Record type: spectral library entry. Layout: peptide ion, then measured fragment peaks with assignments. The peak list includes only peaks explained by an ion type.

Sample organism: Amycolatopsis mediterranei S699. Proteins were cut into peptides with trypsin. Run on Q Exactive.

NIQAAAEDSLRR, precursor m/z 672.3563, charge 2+
101.071 : 202 imm Q, 158.093 : 97 y1-17, 175.119 : 999 y1, 200.139 : 917 a2, 201.124 : 122 internal-SL, 228.134 : 382 b2,
356.190 : 332 b3, 498.263 : 137 b5, 531.335 : 546 y4, 550.273 : 108 y10-17^2, 558.792 : 321 y10^2, 663.337 : 133 prec-18^2,
663.837 : 556 prec-17^2, 829.415 : 326 y7-17, 900.442 : 116 y8-17, 917.478 : 114 y8, 971.487 : 128 y9-17, 988.509 : 162 y9,
1099.552 : 122 y10-17, 1169.595 : 163 b11
Match probability: 0.99

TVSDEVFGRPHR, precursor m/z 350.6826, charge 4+
102.055 : 85 imm E, 110.071 : 63 imm H, 112.087 : 39 imm R-17, 120.081 : 410 imm F, 158.092 : 34 y1-17, 173.128 : 540 a2,
175.071 : 79 internal-SD-28, 175.119 : 370 y1, 183.112 : 37 b2-18, 201.123 : 225 b2, 203.066 : 138 internal-SD, 205.097 : 24 internal-FG,
235.118 : 20 internal-PH, 245.076 : 44 internal-DE, 257.146 : 37 y6^3, 303.167 : 26 y5-17^2, 311.680 : 267 y5^2, 314.097 : 22 internal-SDE-18,
332.108 : 101 internal-SDE, 361.196 : 50 internal-FGR, 376.701 : 80 y6-17^2, 385.214 : 999 y6^2, 403.181 : 75 b4, 409.230 : 175 y3,
434.748 : 167 y7^2, 448.237 : 23 internal-GRPH, 490.260 : 43 y8-18^2, 499.270 : 128 y8^2, 514.213 : 49 b5-18, 532.226 : 29 b5,
556.780 : 67 y9^2, 600.296 : 35 y10^2, 605.326 : 110 y5-17, 752.393 : 26 y6-17
Match probability: 0.99

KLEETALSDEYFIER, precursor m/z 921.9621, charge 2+
175.119 : 241 y1, 912.936 : 318 prec-18^2, 913.453 : 237 prec-17^2, 1058.467 : 999 y8, 1171.556 : 997 y9, 1242.593 : 713 y10,
1472.678 : 335 y12, 1601.723 : 705 y13
Match probability: 0.99

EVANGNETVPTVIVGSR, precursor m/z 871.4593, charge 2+
175.118 : 26 y1, 186.086 : 40 internal-AN, 201.123 : 155 a2, 211.108 : 20 b2-18, 229.118 : 100 b2, 244.092 : 25 internal-NE,
282.144 : 27 b3-18, 300.154 : 25 b3, 319.171 : 190 y3, 418.240 : 117 y4, 453.206 : 36 b5-18, 531.321 : 116 y5,
630.396 : 23 y6, 696.286 : 33 b7-18, 697.283 : 38 b7-17, 797.340 : 26 b8-18, 828.492 : 999 y8, 927.564 : 134 y9,
1028.611 : 248 y10, 1140.615 : 37 y11-17, 1157.645 : 80 y11
Match probability: 0.99